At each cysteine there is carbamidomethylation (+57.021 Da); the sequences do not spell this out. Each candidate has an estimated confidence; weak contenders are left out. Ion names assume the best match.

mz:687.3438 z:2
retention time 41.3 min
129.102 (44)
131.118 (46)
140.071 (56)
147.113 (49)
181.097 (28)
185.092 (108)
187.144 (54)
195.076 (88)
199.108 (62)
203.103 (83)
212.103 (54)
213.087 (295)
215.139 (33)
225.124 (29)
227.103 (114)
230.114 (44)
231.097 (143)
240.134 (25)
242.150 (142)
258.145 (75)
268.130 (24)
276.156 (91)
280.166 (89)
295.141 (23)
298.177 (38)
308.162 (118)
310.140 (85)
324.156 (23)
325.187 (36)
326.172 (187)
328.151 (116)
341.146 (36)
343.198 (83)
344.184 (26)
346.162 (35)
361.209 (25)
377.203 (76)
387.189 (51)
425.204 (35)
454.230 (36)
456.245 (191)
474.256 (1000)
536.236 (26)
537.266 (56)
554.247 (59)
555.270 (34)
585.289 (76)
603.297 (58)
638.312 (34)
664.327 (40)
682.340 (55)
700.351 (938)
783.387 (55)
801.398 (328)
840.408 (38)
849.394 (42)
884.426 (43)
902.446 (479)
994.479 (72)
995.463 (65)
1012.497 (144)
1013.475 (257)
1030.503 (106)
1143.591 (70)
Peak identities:
147.113,y1
276.156,y2
377.203,y3
474.256,y4
603.297,y5
700.351,y6
801.398,y7
902.446,y8
1030.503,y9
1143.591,y10
231.097,b2
344.184,b3
129.102,y1-H2O
258.145,y2-H2O
456.245,y4-H2O
585.289,y5-H2O
682.340,y6-H2O
783.387,y7-H2O
1012.497,y9-H2O
1013.475,y9-NH3
213.087,b2-H2O
326.172,b3-H2O
454.230,b4-H2O
203.103,a2
181.097,internal-TP-H2O
187.144,internal-TL-CO
199.108,internal-TP
212.103,internal-QT-H2O
215.139,internal-TL
227.103,internal-PE
230.114,internal-QT
242.150,internal-LQ
310.140,internal-TPE-H2O
324.156,internal-PEP
325.187,internal-TLQ-H2O
328.151,internal-TPE
343.198,internal-TLQ
425.204,internal-TPEP
554.247,internal-PEPTE
Candidate peptides:
1. ETLQTTPEPTEK - almost certain, 99%
Modifications: none | Chemical formula: C58H96N14O24 | Calculated mass: 1372.6722 Da | Precursor error: +0.6 ppm | Intensity explained: 82% | Backbone bonds with an ion: 10 of 11 | From protein: Uncharacterized protein (g.24034, A0A1B6ETI4) | Location: 569-580 | Observed mass: 1372.673 Da | Order not shown by the fragments: E1-T2

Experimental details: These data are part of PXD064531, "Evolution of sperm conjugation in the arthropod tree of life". The sample: organism: Cuerna striata; material: spermatostyles (pooled from several males); extract: SDS-PAGE gel slice, in-gel tryptic digest; fraction: gel slice 2. Digestion enzyme: trypsin. Data were collected on Orbitrap Fusion Lumos.